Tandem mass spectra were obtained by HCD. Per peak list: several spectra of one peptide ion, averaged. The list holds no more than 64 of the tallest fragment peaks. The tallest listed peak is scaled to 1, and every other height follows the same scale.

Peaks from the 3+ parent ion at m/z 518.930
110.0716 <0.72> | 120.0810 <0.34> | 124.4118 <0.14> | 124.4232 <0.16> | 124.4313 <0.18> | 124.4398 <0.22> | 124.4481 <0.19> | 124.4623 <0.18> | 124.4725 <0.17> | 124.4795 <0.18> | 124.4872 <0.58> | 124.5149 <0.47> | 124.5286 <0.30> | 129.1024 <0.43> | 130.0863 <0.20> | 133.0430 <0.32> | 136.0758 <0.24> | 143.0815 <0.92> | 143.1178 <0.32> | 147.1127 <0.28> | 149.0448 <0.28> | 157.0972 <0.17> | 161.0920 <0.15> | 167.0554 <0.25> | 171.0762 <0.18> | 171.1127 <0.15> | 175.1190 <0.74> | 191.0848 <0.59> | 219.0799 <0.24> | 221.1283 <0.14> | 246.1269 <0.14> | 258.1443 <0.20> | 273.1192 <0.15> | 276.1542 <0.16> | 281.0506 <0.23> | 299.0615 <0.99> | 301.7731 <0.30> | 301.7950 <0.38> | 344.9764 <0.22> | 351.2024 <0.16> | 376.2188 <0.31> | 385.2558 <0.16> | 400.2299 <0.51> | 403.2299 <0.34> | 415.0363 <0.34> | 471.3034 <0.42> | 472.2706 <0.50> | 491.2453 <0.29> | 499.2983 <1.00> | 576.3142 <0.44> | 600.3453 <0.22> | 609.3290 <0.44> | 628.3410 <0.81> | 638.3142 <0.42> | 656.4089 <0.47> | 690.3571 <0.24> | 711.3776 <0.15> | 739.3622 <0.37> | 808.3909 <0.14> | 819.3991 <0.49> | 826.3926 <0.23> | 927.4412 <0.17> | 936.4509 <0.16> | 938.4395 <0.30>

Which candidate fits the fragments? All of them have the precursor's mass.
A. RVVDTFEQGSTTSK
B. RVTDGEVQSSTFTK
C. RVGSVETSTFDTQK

Answer: C, RVGSVETSTFDTQK.

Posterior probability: 0.99
Fragment assignments: b2-17(2+) at 120.0810, y1-18 at 129.1024, y1-17 at 130.0863, y1 at 147.1127, y4(2+) at 246.1269, y2-17 at 258.1443, y3 at 376.2188, b4 at 400.2299, a5 at 471.3034, y4 at 491.2453, b5 at 499.2983, a6 at 600.3453, b6 at 628.3410, y5 at 638.3142, b7-18 at 711.3776, y6 at 739.3622, y7-18 at 808.3909, y7 at 826.3926, y8 at 927.4412